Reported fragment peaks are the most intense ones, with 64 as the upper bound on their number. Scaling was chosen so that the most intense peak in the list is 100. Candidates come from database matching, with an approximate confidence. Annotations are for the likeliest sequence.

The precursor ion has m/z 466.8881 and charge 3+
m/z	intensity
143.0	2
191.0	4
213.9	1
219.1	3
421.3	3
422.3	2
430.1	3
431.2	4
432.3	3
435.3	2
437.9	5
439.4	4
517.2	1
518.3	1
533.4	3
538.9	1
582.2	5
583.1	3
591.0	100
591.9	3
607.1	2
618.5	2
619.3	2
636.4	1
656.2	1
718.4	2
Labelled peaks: 191.0 [a2], 219.1 [b2], 435.3 [y3], 439.4 [b9++], 533.4 [y10++], 591.0 [y11++], 618.5 [y6-H2O], 619.3 [y6-NH3], 636.4 [y6]
Hits:
- SMN[+0.9840]GKPM[+15.9949]GGSFLR (confidence 0.85)
Modifications: deamidation on N3 and oxidation on M7 | Error: -0.5 ppm | Intensity explained: 74% | Cleavages seen: 5 of 12 | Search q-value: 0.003 | Precursor neutral mass: 1397.642 Da

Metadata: Organism(s): Arabidopsis thaliana. Digestion of the proteins employed trypsin. The mass spectrometer used for acquisition was LTQ Orbitrap Velos. Fragment tolerance: 0.5 m/z.